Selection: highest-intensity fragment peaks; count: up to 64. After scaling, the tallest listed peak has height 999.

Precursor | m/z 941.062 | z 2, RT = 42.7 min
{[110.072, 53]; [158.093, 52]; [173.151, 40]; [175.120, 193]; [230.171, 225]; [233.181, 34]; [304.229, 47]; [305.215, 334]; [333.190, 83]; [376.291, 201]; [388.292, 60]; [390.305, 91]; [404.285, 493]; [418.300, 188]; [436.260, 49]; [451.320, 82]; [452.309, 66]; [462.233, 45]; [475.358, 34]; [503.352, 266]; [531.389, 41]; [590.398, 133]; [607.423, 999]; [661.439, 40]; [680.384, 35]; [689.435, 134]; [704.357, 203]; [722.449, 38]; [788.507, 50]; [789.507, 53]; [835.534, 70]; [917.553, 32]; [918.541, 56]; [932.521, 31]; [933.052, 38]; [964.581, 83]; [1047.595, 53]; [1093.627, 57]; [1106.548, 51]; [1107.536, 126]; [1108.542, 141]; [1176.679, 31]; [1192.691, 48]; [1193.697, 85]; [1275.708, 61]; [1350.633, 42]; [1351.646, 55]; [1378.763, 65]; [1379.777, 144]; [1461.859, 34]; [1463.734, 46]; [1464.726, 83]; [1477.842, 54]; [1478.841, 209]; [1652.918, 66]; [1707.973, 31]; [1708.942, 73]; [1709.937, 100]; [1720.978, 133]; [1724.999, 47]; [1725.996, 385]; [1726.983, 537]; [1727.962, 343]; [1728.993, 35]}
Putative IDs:
1) [TMTpro]-VVWVEEIDK[TMTpro]R (confidence 0.50)
2) [TMTpro]-VVWVEELDK[TMTpro]R (confidence 0.50)
Leucine and isoleucine cannot be told apart here.
Marked peaks for the first candidate:
158.093: y_1-NH3
175.120: y_1
305.215: whole tag
376.291: a_1
404.285: b_1
475.358: a_2
503.352: b_2
590.398: y_2-NH3
607.423: y_2
661.439: a_3
689.435: b_3
722.449: y_3
788.507: b_4
835.534: y_4
917.553: b_5
964.581: y_5
1093.627: y_6
1192.691: y_7
1378.763: y_8
1477.842: y_9

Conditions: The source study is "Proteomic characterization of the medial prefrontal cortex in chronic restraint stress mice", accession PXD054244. Sampled organism(s): Mus musculus. Sample details: material: medial prefrontal cortex. The digesting enzyme was trypsin. Spectra from Orbitrap Fusion Lumos.